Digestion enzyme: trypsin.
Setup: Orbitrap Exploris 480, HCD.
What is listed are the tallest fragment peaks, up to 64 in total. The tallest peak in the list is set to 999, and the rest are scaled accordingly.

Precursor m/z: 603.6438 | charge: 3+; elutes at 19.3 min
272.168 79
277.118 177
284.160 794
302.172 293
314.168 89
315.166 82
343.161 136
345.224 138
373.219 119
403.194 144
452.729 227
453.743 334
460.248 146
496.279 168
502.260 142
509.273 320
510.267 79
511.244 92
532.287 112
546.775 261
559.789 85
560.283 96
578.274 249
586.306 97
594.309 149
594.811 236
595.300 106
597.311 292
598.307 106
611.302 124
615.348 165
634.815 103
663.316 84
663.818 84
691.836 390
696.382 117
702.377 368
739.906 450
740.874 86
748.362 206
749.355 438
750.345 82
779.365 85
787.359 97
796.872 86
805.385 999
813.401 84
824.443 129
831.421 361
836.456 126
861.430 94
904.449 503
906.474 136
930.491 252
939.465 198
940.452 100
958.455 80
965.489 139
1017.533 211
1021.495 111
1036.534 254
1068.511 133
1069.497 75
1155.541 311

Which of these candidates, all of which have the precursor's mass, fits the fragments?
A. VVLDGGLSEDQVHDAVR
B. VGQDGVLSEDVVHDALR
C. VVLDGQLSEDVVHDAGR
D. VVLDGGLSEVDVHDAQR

Candidate A, VVLDGGLSEDQVHDAVR.

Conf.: almost certain
Fragment assignments: internal-GGLS at 315.17, internal-DQV at 343.16, y3 at 345.22, y4 at 460.25, y10++ at 578.27, y5 at 597.31, y11++ at 634.82, y12++ at 663.32, y12++ M+1 at 663.82, y13++ at 691.84, y6 at 696.38, y14++ at 749.36, y7 at 824.44, y8 at 939.47, y9 at 1068.51, y10 at 1155.54
Probably mixed in: STLVGHDTFTK/2 at m/z 603.31, with b3 at 302.17, y4 at 496.28, y5 at 611.30, y6 at 748.36, y7 at 805.39, y8 at 904.45, y9 at 1017.53